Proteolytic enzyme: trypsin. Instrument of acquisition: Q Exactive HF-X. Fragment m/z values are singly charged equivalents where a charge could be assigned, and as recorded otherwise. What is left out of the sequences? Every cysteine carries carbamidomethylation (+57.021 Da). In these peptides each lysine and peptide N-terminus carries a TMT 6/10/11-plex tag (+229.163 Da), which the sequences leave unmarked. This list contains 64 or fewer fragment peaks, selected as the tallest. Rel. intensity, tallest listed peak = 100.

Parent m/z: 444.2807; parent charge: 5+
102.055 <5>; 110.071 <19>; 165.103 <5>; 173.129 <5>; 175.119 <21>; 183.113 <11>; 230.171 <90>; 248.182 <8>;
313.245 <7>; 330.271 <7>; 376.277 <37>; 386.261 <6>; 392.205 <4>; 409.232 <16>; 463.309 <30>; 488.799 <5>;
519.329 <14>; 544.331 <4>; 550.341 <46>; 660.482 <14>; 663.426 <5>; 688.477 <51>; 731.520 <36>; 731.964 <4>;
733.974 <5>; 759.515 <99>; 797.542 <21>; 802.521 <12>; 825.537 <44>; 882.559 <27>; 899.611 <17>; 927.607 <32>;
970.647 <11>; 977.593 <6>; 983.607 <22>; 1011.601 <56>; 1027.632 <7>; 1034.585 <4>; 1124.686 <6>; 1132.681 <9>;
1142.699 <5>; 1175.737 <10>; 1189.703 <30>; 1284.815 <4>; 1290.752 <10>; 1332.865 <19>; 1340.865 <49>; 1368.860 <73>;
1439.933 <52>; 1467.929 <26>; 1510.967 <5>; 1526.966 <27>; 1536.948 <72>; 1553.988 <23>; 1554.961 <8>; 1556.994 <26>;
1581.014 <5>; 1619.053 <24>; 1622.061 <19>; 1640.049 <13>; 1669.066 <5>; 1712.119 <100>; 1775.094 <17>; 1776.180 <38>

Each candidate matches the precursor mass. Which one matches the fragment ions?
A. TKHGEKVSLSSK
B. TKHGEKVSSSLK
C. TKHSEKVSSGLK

A.

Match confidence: very strong, 99%
Interpreted peaks:
y1 +K	376.277
y2 +S	463.309
y3 +S	550.341
y4 +L	663.426
b2 +TK	688.477
b3 +H	825.537
b4 +G	882.559
b5 +E	1011.601
b6 +K	1368.860
b7 +V	1467.929
b8 +S	1554.961
b8-H2O	1536.948
a2	660.482
a3	797.542
a5	983.607
a6	1340.865
a7	1439.933
a8	1526.966
internal-GEK	544.331
Imm-E	102.055
Imm-H	110.071
whole tag	230.171